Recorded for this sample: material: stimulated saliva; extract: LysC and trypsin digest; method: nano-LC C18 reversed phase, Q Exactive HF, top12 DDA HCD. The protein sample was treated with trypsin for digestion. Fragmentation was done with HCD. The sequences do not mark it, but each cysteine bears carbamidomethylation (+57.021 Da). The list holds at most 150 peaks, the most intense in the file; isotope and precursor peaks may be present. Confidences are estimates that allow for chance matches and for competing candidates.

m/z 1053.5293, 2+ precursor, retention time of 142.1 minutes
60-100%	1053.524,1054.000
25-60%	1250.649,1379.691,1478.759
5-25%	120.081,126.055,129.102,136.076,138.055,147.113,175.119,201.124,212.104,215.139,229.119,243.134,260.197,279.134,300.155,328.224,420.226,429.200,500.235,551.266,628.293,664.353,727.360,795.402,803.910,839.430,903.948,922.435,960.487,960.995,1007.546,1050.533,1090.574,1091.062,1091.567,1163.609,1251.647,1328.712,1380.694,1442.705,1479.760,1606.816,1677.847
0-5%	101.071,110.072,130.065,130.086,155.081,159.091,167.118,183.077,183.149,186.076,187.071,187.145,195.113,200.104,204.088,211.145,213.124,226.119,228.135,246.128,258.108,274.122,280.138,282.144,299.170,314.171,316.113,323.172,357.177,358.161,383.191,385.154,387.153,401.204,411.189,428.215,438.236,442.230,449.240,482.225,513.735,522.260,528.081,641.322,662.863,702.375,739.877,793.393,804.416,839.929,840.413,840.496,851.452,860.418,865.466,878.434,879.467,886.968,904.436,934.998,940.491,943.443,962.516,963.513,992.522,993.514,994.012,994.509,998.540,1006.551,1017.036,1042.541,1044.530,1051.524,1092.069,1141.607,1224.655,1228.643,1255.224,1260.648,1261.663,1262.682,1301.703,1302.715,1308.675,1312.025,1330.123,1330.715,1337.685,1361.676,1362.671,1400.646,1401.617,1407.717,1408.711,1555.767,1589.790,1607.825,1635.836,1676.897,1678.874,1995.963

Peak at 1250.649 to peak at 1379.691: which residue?
Taking the difference yields 129.042, in agreement with glutamate (E), residue mass 129.043.

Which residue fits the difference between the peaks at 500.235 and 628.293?
Between the peaks lies a gap of 128.058, matching glutamine (Q), for which the residue mass is 128.059.

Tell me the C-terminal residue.
It is lysine (K).

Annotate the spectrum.
101.071 imm. Q | 129.102 y1-H2O+ | 130.086 y1-NH3+ | 147.113 y1+ | 187.071 b2+ | 200.104 int(AQ) | 201.124 int(SL) | 215.139 int(LE-CO) | 228.135 int(QV) | 229.119 int(DL) | 243.134 int(LE) | 246.128 int(CL-CO) | 260.197 y2+ | 274.122 int(CL) | 282.144 b3-H2O+ | 299.170 int(AQV) | 300.155 b3+ | 314.171 int(LEA) | 357.177 int(QVE) | 358.161 int(DLE) | 401.204 a4+ | 411.189 b4-H2O+ | 420.226 y3+ | 428.215 int(EAQV) | 429.200 b4+ | 442.230 int(LEAQ) | 482.225 b5-H2O+ | 500.235 b5+ | 551.266 y4+ | 628.293 b6+ | 664.353 y5+ | 727.360 b7+ | 739.877 y12++ | 793.393 y6+ | 795.402 y13-NH3++ | 803.910 y13++ | 804.416 y13++ 13C | 839.430 y14++ | 839.929 y14++ 13C | 903.948 y15++ | 904.436 y7-H2O+ | 922.435 y7+ | 943.443 b9+ | 960.487 y16++ | 960.995 y16++ 13C | 1044.530 p-H2O++ | 1050.533 y8+ | 1053.524 p++ | 1163.609 y9+ | 1250.649 y10+ | 1251.647 y10+ 13C | 1361.676 y11-H2O+ | 1362.671 y11-H2O+ 13C | 1379.691 y11+ | 1380.694 y11+ 13C | 1442.705 b13+ | 1478.759 y12+ | 1479.760 y12+ 13C | 1555.767 b14+ | 1589.790 y13-NH3+ | 1606.816 y13+ | 1607.825 y13+ 13C | 1677.847 y14+

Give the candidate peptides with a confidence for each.
ADLEAQVESLKEELMCLK
Match probability: 99%

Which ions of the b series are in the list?
b2, b3, b4, b5, b6, b7, b9, b13 and b14.